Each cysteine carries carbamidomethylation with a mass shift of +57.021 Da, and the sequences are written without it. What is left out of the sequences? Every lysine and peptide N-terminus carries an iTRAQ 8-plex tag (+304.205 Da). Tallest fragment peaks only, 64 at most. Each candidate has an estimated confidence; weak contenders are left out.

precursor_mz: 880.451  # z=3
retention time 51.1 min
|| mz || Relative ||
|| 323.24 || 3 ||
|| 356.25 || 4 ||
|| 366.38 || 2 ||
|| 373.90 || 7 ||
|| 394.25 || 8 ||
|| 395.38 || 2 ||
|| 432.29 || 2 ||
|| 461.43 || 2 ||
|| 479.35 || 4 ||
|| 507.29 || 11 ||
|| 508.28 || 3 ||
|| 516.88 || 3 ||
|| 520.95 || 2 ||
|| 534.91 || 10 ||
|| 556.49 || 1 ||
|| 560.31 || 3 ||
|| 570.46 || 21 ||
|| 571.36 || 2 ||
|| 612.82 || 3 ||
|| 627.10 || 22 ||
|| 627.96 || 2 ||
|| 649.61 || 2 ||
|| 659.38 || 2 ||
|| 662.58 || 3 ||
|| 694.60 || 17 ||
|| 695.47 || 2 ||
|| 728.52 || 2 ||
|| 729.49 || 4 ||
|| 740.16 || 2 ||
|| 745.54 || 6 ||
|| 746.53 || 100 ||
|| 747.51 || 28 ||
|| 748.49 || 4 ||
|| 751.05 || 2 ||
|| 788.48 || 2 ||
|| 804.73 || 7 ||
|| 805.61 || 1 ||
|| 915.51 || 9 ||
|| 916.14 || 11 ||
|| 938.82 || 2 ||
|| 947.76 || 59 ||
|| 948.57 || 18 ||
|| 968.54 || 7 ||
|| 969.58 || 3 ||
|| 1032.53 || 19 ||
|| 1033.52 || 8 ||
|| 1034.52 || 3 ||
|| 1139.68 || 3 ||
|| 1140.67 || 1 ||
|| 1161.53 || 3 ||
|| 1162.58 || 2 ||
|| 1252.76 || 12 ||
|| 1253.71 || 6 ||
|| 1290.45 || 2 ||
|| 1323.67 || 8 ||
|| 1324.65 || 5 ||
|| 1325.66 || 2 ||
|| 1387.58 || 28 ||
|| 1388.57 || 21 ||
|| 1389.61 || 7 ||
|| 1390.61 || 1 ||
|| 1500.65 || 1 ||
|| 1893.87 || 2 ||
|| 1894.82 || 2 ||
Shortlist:
1. RIGDPPQALPEEPM[+15.9949]EVQGAER: high
Modifications: oxidation on M14
Formula: C105[13C]7H183N32[15N]O38S
Calculated monoisotopic mass: 2638.3328 Da
Matched intensity: 72%
Backbone bonds with an ion: 11 of 20
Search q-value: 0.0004
Neutral mass: 2638.331 Da
Residues whose order the peaks leave open: I2-D4, P5-Q7, P10-E11, P13-M14, G18-R21
Interpreted peaks:
746.53	b4
947.76	y17++
1387.58	y12
747.51	b4 isotope
627.10	b9++
570.46	b8++
1388.57	y12 isotope
1032.53	y9
694.60	y12++
1252.76	b9
534.91	b7++
373.90	b4++
804.73	b12++
1253.71	b9 isotope
729.49	b4-NH3
1161.53	y10
560.31	y5
516.88	y9++
1139.68	b8
728.52	b4-H2O
659.38	y6
788.48	y7
432.29	y4
751.05	y13++
1894.82	y17 isotope
1162.58	y10 isotope
1893.87	y17
461.43	b1
1500.65	y13
1140.67	b8 isotope

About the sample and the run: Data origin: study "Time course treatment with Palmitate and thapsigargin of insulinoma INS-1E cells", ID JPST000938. Organism(s): Rattus rattus. Conditions of this sample: material: INS-1E insulinoma cells; strain: INS-1E. Proteins were subjected to digestion with trypsin. Fragmentation was carried out by CID, with LTQ Orbitrap Velos as the instrument. Expect fragment mass errors of up to 0.5 m/z.